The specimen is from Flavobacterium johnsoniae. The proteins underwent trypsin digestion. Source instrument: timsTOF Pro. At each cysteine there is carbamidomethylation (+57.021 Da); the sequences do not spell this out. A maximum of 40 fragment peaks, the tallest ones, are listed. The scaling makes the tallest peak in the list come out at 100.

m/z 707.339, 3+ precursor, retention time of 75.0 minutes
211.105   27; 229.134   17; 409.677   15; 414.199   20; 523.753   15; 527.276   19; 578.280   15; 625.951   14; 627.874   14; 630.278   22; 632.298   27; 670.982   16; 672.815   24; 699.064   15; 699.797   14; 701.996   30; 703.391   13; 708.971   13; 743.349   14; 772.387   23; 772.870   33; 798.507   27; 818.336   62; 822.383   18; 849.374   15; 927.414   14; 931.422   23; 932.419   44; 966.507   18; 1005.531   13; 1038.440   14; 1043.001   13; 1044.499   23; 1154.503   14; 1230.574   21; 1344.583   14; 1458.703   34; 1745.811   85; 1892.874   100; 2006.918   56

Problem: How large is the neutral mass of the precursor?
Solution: 2118.995 Da [(m/z − 1.00728) × 3].

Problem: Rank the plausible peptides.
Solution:
- INFSNSINADIIGMCTHGR - 99%

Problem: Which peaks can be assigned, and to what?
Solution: {"211.105": "b2-NH3", "409.677": "y7(2+)", "414.199": "int INAD", "630.278": "y5", "672.815": "y12(2+)", "772.870": "y14(2+)", "818.336": "y7", "931.422": "y8", "1044.499": "y9", "1230.574": "y11", "1745.811": "y16", "1892.874": "y17", "2006.918": "y18"}